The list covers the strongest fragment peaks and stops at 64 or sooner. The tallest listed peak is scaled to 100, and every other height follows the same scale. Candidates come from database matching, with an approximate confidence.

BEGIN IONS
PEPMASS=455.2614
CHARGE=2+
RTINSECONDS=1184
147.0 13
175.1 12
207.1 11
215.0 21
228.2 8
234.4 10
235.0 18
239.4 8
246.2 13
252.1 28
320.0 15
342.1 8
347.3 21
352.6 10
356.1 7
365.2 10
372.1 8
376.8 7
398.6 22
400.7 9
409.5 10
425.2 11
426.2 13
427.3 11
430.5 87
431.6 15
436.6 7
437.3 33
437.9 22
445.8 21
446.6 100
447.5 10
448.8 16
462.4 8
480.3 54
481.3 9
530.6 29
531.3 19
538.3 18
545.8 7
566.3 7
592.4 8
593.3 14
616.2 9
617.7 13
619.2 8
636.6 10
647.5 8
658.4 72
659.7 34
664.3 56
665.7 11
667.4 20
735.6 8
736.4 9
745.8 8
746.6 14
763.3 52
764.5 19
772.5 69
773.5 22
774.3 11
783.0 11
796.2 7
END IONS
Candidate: HNLDLAVK
How sure: 99%
Share of listed intensity explained: 54%
Cleavages seen: 7 of 7
From protein: Multifunctional cyclase-dehydratase-3-O-methyl transferase TcmN (tcmN_2, A0A136WCP6)
Residues: 252-259
Organism: Anaerotignum neopropionicum
Precursor neutral mass: 908.508 Da
Fragment assignments:
ion	m/z
precursor-H2O^2	446.6
y4	430.5
y6	658.4
y7	772.5
b6	664.3
b4	480.3
b7	763.3
b2	252.1
y7 isotope	773.5
b3-H2O	347.3
b7 isotope	764.5
b2-NH3	235.0
y4 isotope	431.6
b5	593.3
y1	147.0
y2	246.2
b3	365.2
b4 isotope	481.3
y2-H2O	228.2
a7	735.6

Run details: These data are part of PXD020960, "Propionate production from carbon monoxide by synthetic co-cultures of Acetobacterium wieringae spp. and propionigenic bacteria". The study's record names Acetobacterium wieringae and Anaerotignum neopropionicum DSM 3847. Sample details: strain: Acetobacterium wieringae strain JM + Anaerotignum neopropionicum DSM 3847; material: cell pellet; treatment: carbon monoxide with 20 mM acetate; medium: basal medium with 1 mM formate, 0.1 g/L yeast extract, 20 mM acetate, CO/N2/CO2 (50:30:20) headspace; time: day 15; extract: SDS lysate, in-gel trypsin digest; fraction: gel slice 3. The peptides result from digestion with trypsin. Fragment spectra were generated by CID and measured on LTQ Orbitrap. Low-resolution MS/MS; allow 0.5 m/z on fragment masses.